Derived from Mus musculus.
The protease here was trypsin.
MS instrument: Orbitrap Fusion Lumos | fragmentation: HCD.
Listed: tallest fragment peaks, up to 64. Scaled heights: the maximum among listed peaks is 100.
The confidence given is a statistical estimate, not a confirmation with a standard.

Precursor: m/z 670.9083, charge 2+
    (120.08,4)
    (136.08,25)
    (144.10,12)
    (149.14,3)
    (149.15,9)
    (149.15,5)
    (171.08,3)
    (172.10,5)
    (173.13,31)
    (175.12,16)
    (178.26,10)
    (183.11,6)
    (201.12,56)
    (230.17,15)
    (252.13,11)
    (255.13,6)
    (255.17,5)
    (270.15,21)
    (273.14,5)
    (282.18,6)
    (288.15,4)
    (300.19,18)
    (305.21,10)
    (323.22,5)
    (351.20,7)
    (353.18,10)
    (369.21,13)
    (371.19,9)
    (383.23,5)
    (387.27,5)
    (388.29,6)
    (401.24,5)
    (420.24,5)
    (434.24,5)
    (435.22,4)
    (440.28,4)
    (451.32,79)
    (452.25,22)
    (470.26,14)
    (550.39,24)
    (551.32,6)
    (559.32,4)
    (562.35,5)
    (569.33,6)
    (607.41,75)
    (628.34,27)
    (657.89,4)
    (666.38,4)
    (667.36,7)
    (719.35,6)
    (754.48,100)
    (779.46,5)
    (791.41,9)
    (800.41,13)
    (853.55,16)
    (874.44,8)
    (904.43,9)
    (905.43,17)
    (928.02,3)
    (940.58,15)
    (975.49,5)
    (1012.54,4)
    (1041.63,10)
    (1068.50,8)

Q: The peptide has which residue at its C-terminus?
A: Lysine, i.e. K.

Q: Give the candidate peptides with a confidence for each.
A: {"TVVTSVFGVK[TMTpro]": 0.99}

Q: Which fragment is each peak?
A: y4 = 754.48 | y1 = 451.32 | y3 = 607.41 | b2 = 201.12 | a2 = 173.13 | y2 = 550.39 | internal VTS-18 = 270.15 | b3 = 300.19 | y5 = 853.55 | y6 = 940.58 | b5-18 = 470.26 | y7 = 1041.63 | whole tag = 305.21 | b3-18 = 282.18 | b2-18 = 183.11 | b6-18 = 569.33 | b4-18 = 383.23 | b4 = 401.24 | internal VTS = 288.15 | imm F = 120.08 | internal TSVF = 435.22

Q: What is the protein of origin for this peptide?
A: Isoleucine--tRNA ligase, cytoplasmic (Iars1, Q8BU30), residues 1116 to 1125.